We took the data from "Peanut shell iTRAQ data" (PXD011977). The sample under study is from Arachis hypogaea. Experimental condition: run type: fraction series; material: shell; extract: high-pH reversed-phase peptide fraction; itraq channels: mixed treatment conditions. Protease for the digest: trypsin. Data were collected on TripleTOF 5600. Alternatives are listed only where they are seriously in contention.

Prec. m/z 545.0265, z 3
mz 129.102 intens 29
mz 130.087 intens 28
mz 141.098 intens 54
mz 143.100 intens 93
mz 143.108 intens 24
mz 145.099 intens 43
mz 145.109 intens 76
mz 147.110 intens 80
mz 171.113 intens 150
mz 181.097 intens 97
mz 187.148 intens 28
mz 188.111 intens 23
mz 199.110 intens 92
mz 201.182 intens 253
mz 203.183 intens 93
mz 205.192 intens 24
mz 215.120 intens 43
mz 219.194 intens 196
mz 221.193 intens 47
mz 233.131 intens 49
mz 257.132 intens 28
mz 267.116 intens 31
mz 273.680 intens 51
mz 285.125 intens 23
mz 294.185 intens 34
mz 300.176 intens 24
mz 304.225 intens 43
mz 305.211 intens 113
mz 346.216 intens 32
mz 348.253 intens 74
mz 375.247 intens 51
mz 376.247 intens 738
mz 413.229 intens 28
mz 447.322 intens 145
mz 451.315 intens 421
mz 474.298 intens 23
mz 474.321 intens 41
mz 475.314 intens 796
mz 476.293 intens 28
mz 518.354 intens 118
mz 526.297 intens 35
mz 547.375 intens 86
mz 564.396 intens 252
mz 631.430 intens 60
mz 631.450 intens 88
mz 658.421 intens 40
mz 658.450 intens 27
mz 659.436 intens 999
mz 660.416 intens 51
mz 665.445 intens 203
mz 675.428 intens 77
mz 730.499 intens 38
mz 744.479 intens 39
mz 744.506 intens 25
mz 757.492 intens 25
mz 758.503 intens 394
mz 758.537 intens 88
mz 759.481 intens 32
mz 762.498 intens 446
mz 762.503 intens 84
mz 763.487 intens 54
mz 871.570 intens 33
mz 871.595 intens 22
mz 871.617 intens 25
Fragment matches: [(451.315, "y1 +K(itraq8)"), (564.396, "y2 +L"), (665.445, "y3 +T"), (762.503, "y4 +P"), (376.247, "b1 +(itraq8)-A"), (475.314, "b2 +V"), (659.436, "b4 +AL"), (758.503, "b5 +V"), (871.595, "b6 +L"), (547.375, "y2-17"), (348.253, "a1"), (447.322, "a2"), (518.354, "a3"), (171.113, "internal VA"), (305.211, "tag ion")]
Likeliest peptide: (itraq8)-AVALVLPTLK(itraq8) (confidence 0.99)
Modified residues: an iTRAQ 8-plex tag on the N-terminus and an iTRAQ 8-plex tag on K10; Molecular formula: C63[13C]14H137N17[15N]2O18; Theoretical neutral mass: 1632.0799 Da; Cleavages seen: 8 of 9; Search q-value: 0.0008; Source protein: Glyceraldehyde-3-phosphate dehydrogenase (F8UX79); Location: 285-294; Organism: Arachis hypogaea; Precursor neutral mass: 1632.058 Da